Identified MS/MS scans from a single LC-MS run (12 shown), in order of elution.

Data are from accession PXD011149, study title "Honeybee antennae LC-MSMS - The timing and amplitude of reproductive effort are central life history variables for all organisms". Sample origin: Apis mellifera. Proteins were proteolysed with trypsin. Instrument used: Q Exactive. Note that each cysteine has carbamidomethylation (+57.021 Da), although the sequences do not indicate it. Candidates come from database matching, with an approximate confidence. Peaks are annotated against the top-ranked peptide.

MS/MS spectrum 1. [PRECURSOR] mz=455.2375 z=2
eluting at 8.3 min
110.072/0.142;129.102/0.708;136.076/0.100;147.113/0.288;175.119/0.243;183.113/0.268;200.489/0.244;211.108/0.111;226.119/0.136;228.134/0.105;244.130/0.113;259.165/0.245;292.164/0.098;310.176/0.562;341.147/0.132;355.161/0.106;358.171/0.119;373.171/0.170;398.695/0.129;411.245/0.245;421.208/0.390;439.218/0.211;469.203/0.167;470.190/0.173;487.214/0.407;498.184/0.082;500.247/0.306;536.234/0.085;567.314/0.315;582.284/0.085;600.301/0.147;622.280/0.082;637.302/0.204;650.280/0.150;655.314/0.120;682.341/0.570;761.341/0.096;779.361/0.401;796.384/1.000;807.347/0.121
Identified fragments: 129.102 -> y1-H2O, 136.076 -> Imm-Y, 147.113 -> y1, 211.108 -> b2-NH3, 228.134 -> b2, 244.130 -> internal DK, 292.164 -> y2-H2O, 310.176 -> y2, 355.161 -> internal DKE-H2O, 358.171 -> internal NDK, 373.171 -> internal DKE, 398.695 -> y6++, 421.208 -> y3-H2O, 439.218 -> y3, 487.214 -> internal NDKE, 536.234 -> internal DKEY, 567.314 -> y4, 582.284 -> b5-H2O, 600.301 -> b5, 682.341 -> y5, 779.361 -> y6-NH3, 796.384 -> y6
Proposed peptide: LNDKEYK
Confidence: almost certain, 99%
Next best: -
Cleavages seen: 6 of 6
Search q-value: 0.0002
Order not fixed by the main ion series: none

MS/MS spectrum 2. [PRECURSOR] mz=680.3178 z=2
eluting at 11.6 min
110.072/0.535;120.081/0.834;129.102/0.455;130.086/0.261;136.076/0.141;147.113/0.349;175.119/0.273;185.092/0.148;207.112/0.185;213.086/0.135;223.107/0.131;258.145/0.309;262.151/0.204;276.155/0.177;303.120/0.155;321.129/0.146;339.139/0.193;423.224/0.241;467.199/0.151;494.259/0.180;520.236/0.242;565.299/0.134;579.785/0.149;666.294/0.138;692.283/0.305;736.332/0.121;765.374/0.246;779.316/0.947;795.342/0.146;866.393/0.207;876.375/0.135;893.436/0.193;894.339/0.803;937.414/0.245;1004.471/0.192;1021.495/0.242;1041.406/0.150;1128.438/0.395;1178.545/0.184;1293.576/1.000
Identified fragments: 110.072 -> Imm-H, 120.081 -> Imm-F, 129.102 -> y1-H2O, 130.086 -> y1-NH3, 147.113 -> y1, 258.145 -> y2-H2O, 276.155 -> y2, 321.129 -> b3-H2O, 339.139 -> b3, 423.224 -> y3, 467.199 -> b4, 494.259 -> y4, 565.299 -> y5, 579.785 -> y10++, 666.294 -> b6, 765.374 -> y7, 795.342 -> b7, 893.436 -> y8, 937.414 -> b9, 1004.471 -> y9-NH3, 1021.495 -> y9
Proposed peptide: NSHQQAEAAFEK
Confidence: almost certain, 99%
Next best: -
Cleavages seen: 10 of 11
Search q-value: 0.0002
Order not fixed by the main ion series: N1-S2

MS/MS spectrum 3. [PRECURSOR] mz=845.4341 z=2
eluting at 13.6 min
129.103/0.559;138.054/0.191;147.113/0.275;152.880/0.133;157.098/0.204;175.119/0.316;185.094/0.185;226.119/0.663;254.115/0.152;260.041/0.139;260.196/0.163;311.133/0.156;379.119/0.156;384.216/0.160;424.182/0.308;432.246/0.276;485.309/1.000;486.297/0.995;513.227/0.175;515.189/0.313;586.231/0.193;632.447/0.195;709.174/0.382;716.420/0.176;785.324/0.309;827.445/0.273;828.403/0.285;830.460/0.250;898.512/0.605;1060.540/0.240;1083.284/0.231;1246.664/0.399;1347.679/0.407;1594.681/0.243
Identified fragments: 129.103 -> y1-H2O, 147.113 -> y1, 157.098 -> a2, 185.094 -> b2, 254.115 -> b3-H2O, 486.297 -> y4, 513.227 -> b6-H2O, 830.460 -> y7, 1060.540 -> y9, 1246.664 -> y11, 1347.679 -> y12
Proposed peptide: SPSATSVTESKEPLEK
Confidence: highly likely, 90%
Next best: -
Cleavages seen: 7 of 15
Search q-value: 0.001
Order not fixed by the main ion series: S1-P2, S3-A4, S6-V7, T8-E9, S10-E12, P13-E15

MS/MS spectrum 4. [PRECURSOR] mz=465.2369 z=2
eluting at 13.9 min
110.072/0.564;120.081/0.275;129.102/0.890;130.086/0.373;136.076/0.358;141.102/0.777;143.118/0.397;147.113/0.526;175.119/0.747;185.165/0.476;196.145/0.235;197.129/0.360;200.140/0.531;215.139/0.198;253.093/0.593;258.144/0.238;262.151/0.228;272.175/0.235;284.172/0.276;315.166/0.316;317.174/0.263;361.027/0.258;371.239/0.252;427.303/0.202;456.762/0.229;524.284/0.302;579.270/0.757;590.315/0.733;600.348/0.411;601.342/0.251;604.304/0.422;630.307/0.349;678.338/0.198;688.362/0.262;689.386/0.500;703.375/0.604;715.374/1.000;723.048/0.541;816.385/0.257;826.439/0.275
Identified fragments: 110.072 -> Imm-H, 129.102 -> y1-H2O, 130.086 -> y1-NH3, 147.113 -> y1, 272.175 -> a2, 284.172 -> y2, 630.307 -> y5, 816.385 -> y6
Proposed peptide: LWNTMHK
Confidence: highly likely, 95%
Next best: -
Cleavages seen: 4 of 6
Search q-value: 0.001
Order not fixed by the main ion series: N3-M5

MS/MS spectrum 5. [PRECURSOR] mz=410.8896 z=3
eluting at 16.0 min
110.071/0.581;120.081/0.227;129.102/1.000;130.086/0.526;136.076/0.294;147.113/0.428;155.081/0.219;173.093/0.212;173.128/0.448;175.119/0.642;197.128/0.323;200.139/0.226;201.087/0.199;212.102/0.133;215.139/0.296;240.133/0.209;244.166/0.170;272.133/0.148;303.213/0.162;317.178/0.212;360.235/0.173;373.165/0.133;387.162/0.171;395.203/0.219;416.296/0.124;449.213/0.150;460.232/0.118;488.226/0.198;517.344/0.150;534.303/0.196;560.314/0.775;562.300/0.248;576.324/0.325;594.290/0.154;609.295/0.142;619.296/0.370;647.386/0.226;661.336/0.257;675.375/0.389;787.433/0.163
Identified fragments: 173.093 -> a2, 175.119 -> y1, 201.087 -> b2, 303.213 -> y2, 360.235 -> y3, 560.314 -> y5
Proposed peptide: EAEINIAEGKR isolated at M+1
Confidence: highly likely, 85%
Next best: -
Cleavages seen: 5 of 10
Order not fixed by the main ion series: E1-A2, E3-I6, A7-E8

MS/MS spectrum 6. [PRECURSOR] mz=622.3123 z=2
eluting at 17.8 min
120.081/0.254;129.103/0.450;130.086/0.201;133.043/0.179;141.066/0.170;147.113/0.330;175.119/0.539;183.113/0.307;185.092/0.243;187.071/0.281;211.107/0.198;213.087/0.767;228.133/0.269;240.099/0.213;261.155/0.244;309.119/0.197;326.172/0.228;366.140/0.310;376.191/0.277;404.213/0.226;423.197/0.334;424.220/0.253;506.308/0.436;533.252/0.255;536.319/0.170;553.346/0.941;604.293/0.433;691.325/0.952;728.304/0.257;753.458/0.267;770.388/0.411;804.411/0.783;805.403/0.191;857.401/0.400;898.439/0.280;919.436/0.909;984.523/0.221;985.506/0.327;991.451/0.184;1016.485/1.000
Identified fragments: 129.103 -> y1-H2O, 130.086 -> y1-NH3, 147.113 -> y1, 211.107 -> b2-NH3, 228.133 -> b2, 326.172 -> internal PDL, 404.213 -> y4, 533.252 -> y5, 604.293 -> y6, 691.325 -> y7, 804.411 -> y8, 919.436 -> y9, 1016.485 -> y10
Proposed peptide: INPDLSAEDAAK
Confidence: almost certain, 99%
Next best: -
Cleavages seen: 8 of 11
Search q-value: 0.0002
Order not fixed by the main ion series: I1-N2, D9-A11

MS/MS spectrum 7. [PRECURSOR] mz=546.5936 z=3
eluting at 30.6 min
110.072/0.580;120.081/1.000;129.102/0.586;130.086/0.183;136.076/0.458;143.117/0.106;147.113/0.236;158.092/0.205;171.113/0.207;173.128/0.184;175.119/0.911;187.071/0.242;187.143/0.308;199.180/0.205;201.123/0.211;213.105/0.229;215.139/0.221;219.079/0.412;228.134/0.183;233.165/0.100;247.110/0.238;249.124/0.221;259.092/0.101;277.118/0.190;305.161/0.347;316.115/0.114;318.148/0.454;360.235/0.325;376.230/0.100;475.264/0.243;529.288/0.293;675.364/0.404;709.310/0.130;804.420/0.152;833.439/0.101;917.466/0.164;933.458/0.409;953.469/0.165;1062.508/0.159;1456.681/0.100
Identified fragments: 120.081 -> Imm-F, 129.102 -> y1-H2O, 130.086 -> y1-NH3, 143.117 -> a2, 147.113 -> y1, 171.113 -> b2, 316.115 -> internal GEE, 360.235 -> y3, 475.264 -> y4, 804.420 -> y7, 933.458 -> y8, 1062.508 -> y9
Proposed peptide: LGEEFEEETVDGRK
Confidence: almost certain, 99%
Next best: -
Cleavages seen: 7 of 13
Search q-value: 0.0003
Order not fixed by the main ion series: L1-G2, E3-F5, E8-V10, G12-R13

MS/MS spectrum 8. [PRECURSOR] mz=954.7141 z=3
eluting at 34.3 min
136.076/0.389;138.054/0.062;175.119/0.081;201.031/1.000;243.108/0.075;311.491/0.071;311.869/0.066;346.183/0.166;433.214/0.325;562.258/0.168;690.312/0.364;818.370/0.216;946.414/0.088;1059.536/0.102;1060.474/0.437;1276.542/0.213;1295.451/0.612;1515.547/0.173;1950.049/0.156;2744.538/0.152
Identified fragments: 136.076 -> Imm-Y, 175.119 -> y1, 243.108 -> internal QN, 346.183 -> y4, 433.214 -> y5, 562.258 -> y6, 690.312 -> y7, 818.370 -> y8, 1060.474 -> y11, 1276.542 -> y13, 1295.451 -> b10, 1515.547 -> b12
Proposed peptide: [+42.0106]-MQNYGHEDYDYGATDGGQQQESGGGR
Confidence: highly likely, 90%
Next best: -
Cleavages seen: 10 of 25
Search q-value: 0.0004
Order not fixed by the main ion series: M1-D10, Y11-G12, T14-D15, G16-Q18

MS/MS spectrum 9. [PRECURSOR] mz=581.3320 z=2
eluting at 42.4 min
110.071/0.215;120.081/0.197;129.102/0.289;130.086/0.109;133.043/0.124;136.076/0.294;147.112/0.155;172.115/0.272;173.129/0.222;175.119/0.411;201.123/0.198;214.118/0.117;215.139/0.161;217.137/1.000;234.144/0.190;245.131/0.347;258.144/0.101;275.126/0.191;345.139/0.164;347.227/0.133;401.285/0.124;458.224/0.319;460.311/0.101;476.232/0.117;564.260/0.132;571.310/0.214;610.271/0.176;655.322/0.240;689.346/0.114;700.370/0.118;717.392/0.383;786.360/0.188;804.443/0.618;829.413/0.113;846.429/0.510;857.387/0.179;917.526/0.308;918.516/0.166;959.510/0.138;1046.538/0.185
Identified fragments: 129.102 -> y1-H2O, 130.086 -> y1-NH3, 147.112 -> y1, 217.137 -> a2, 234.144 -> y2, 245.131 -> b2, 345.139 -> internal SQE, 347.227 -> y3, 458.224 -> internal ISQE, 460.311 -> y4, 804.443 -> y7, 917.526 -> y8
Proposed peptide: MLISQELISK
Confidence: almost certain, 99%
Next best: -
Cleavages seen: 6 of 9
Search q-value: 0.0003
Order not fixed by the main ion series: M1-L2, S4-E6

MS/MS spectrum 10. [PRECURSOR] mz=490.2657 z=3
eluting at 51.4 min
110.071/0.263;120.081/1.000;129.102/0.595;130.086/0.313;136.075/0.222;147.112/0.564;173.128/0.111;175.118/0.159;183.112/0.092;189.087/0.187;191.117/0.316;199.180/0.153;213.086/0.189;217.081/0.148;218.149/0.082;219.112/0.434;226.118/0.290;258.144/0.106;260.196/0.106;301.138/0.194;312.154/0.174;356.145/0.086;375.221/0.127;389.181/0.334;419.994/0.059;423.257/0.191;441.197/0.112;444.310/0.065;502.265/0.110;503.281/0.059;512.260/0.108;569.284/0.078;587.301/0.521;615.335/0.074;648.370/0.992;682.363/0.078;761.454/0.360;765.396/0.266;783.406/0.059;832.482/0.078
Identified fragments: 110.071 -> Imm-H, 120.081 -> Imm-F, 129.102 -> y1-H2O, 130.086 -> y1-NH3, 147.112 -> y1, 258.144 -> y2-H2O, 312.154 -> internal VPD, 375.221 -> y3, 441.197 -> internal PDVE, 512.260 -> b5, 569.284 -> b6, 587.301 -> y5, 682.363 -> b7, 765.396 -> b8-H2O, 783.406 -> b8
Proposed peptide: GFGHIGITVPDVEK
Confidence: almost certain, 99%
Next best: -
Cleavages seen: 7 of 13
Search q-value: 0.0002
Order not fixed by the main ion series: G1-I5, P10-D11, V12-E13

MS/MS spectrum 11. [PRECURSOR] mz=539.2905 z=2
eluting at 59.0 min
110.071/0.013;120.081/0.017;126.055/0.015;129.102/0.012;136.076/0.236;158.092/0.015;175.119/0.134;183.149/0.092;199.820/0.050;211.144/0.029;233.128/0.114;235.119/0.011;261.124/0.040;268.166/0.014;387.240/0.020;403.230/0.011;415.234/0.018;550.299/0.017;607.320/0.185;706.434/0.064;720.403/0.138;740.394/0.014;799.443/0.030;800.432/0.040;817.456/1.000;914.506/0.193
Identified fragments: 120.081 -> Imm-F, 136.076 -> Imm-Y, 158.092 -> y1-NH3, 175.119 -> y1, 183.149 -> internal PL-CO, 211.144 -> internal PL, 233.128 -> a2, 261.124 -> b2, 268.166 -> internal PLG, 403.230 -> y3, 415.234 -> internal PLGF, 550.299 -> y4, 607.320 -> y5, 720.403 -> y6, 799.443 -> y7-H2O, 800.432 -> y7-NH3, 817.456 -> y7, 914.506 -> y8
Proposed peptide: YPPLGFLDR
Confidence: almost certain, 99%
Next best: -
Cleavages seen: 7 of 8
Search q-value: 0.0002
Order not fixed by the main ion series: L7-D8

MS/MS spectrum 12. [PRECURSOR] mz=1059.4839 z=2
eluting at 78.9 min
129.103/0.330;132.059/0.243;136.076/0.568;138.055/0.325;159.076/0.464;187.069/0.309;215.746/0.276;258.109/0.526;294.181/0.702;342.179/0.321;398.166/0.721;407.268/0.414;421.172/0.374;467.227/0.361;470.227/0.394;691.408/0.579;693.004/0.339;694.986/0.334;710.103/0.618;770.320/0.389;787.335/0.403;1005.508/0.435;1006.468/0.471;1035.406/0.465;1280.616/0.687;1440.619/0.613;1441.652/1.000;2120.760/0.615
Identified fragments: 129.103 -> y1-H2O, 136.076 -> Imm-Y, 159.076 -> b2, 258.109 -> internal AGE, 294.181 -> y2, 398.166 -> b5-H2O, 407.268 -> y3, 421.172 -> internal AGEY, 691.408 -> y6, 1280.616 -> y12
Proposed peptide: SAAGEYVCSGMDQAGNLLFK
Confidence: highly likely, 90%
Next best: -
Cleavages seen: 5 of 19
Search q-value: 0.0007
Order not fixed by the main ion series: S1-A2, A3-C8, S9-A14, G15-L17, F19-K20